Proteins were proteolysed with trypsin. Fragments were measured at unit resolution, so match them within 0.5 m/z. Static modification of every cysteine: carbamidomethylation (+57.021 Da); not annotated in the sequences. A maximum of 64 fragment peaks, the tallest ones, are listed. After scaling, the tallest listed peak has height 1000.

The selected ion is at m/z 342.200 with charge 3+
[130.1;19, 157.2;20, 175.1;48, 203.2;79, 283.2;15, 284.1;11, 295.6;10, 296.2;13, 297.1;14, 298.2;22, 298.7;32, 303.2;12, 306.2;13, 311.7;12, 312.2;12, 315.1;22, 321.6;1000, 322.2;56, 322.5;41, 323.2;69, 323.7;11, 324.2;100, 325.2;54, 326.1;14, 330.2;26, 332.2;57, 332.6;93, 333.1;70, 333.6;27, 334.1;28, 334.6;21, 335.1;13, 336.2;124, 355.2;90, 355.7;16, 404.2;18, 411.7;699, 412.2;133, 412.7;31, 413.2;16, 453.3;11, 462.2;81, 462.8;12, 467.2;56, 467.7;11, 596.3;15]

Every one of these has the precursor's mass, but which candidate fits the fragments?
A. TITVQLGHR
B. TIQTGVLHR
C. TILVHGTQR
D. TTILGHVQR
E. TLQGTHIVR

Answer: D
Counting the matched b and y ions gives 4 for A, 3 for B, 4 for C, 9 for D and 2 for E.

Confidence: firm, 99%
Annotation: y7^2 = 411.7 | p-H2O^3 = 336.2 | y6^2 = 355.2 | y8^2 = 462.2 | b2 = 203.2 | y5^2 = 298.7 | b3-H2O = 298.2 | y1-H2O = 157.2